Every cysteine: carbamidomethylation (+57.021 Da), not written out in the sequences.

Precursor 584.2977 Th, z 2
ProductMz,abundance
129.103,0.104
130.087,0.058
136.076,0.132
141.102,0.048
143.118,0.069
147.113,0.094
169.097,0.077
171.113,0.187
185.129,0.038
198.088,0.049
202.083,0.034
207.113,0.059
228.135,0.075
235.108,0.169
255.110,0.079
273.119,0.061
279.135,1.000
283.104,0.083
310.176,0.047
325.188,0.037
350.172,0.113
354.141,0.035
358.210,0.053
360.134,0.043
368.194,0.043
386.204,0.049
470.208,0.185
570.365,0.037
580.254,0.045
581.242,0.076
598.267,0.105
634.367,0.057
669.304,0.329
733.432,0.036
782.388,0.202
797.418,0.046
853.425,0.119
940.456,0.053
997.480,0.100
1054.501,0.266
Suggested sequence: LGGSALAQCYK
Match confidence: 0.99
Next best: none in contention
Elemental formula: C50H82N14O16S
Calculated monoisotopic mass: 1166.5754 Da
Precursor error: +4.7 ppm
Intensity explained: 57%
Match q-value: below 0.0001
Source protein: Phosphoribosylformylglycinamidine synthase (A0A8R1WNH8)
Location: 870-880
Observed mass: 1166.581 Da
Order not fixed by the main ion series: none
Fragment annotation: y1+ (147.113), y2+ (310.176), y3+ (470.208), y4+ (598.267), y5+ (669.304), y6+ (782.388), y7+ (853.425), y8+ (940.456), y9+ (997.480), y10+ (1054.501), b2+ (171.113), b3+ (228.135), b5+ (386.204), y1-H2O+ (129.103), y1-NH3+ (130.087), y4-H2O+ (580.254), y4-NH3+ (581.242), b5-H2O+ (368.194), a2+ (143.118), a5+ (358.210), int(AL) (185.129), int(GGS) (202.083), int(GGSA) (273.119), int(AQC) (360.134), imm Y (136.076)

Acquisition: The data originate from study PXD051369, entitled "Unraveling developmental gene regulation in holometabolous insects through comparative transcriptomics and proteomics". Sampled organism(s): Bombyx mori. Experimental condition: material: whole animal; time: pupa, day 3 post-pupation; stage: pupa. The proteins were cleaved with trypsin. Tandem mass spectra were obtained on Orbitrap Exploris 480 by means of HCD fragmentation.